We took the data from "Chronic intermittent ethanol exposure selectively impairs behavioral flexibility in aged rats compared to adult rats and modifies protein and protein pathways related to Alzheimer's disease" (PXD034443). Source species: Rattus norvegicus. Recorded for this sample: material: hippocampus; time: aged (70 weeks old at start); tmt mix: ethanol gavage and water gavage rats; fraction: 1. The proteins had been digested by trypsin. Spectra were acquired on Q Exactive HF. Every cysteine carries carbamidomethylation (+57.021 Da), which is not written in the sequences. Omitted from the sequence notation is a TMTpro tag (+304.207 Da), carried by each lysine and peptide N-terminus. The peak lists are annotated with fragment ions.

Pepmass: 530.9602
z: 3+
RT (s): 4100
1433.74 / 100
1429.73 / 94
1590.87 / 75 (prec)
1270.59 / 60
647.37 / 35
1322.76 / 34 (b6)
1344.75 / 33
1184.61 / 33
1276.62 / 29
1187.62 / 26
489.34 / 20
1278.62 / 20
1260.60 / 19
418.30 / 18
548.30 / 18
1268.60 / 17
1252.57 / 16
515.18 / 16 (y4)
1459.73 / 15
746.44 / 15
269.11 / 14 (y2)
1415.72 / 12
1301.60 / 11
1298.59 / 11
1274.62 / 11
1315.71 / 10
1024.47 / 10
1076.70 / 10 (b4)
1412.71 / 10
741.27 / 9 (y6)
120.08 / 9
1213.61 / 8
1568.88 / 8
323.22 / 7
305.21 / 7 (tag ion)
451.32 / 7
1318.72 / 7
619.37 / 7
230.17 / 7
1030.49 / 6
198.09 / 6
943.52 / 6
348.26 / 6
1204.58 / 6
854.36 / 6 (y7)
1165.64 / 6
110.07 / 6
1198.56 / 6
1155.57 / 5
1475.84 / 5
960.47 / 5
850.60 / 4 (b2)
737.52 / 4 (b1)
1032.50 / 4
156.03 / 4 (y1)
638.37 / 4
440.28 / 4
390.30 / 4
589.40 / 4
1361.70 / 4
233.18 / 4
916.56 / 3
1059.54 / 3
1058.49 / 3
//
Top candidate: KLPEMDID with a sodium ion in place of a proton (+21.982 Da); the site is not settled
Conf.: 40%
Runners-up: none of these (prob. 60%)
Measured neutral mass: 1589.859 Da